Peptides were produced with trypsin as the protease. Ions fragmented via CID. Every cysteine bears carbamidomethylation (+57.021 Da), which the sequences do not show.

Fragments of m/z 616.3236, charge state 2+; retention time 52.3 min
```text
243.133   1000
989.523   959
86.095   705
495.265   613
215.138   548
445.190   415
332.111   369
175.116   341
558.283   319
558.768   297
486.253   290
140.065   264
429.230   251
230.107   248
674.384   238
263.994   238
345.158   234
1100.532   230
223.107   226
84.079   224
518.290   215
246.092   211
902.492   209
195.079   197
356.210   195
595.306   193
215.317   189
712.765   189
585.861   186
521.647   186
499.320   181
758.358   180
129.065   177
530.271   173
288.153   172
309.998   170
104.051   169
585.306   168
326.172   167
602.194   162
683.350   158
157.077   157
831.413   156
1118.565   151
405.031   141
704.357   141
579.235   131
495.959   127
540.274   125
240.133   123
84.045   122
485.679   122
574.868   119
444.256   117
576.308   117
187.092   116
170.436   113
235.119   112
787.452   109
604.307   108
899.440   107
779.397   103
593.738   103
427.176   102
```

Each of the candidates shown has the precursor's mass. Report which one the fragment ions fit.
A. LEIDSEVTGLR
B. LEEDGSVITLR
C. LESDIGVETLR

Answer: C
Matched b and y ions: 7 for A, 5 for B and 11 for C.

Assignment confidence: very likely, 90%
Explained peaks: 243.133 b2, 989.523 y9, 86.095 immonium L/I, 495.265 y9^2+, 215.138 a2, 445.190 b4, 175.116 y1, 558.283 b5, 486.253 y9-H2O^2+, 674.384 y6, 518.290 y4, 902.492 y8, 1118.565 y10, 84.045 immonium E-H2O, 787.452 y7, 427.176 b4-H2O